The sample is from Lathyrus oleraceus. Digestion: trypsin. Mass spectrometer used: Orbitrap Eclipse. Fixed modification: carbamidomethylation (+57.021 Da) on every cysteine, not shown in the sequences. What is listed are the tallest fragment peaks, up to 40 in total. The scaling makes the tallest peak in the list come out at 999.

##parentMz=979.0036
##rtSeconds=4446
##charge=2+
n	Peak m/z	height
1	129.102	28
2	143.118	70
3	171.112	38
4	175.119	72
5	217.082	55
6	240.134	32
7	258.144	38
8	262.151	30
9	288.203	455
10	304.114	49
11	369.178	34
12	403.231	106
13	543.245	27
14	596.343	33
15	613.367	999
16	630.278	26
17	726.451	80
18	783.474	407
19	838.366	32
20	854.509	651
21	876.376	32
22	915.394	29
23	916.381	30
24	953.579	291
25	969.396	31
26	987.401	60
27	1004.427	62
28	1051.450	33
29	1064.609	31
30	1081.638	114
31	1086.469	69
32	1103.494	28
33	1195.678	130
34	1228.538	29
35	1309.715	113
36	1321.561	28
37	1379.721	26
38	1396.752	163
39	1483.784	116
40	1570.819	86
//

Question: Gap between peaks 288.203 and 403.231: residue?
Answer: That is a gap of 115.028, so it matches aspartate (D) (residue mass 115.027).

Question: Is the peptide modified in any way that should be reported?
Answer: None.

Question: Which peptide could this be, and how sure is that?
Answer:
1) AVSESSSNNQVAGLPIDLR - 0.99

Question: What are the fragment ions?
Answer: 613.367 is y5, 854.509 is y8, 288.203 is y2, 783.474 is y7, 953.579 is y9, 1396.752 is y13, 1195.678 is y11, 1483.784 is y14, 1081.638 is y10, 1309.715 is y12, 403.231 is y3, 1570.819 is y15, 726.451 is y6, 175.119 is y1, 143.118 is a2, 1086.469 is b11-NH3, 1004.427 is b10, 987.401 is b10-NH3, 217.082 is int. SE, 304.114 is int. SES, 171.112 is b2, 258.144 is b3, 369.178 is b4-H2O, 596.343 is y5-NH3, 876.376 is b9, 240.134 is b3-H2O, 1064.609 is y10-NH3, 1103.494 is b11, 543.245 is b6-H2O, 630.278 is b7-H2O, 1379.721 is y13-NH3

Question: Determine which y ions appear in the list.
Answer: y1, y2, y3, y5, y6, y7, y8, y9, y10, y11, y12, y13, y14 and y15.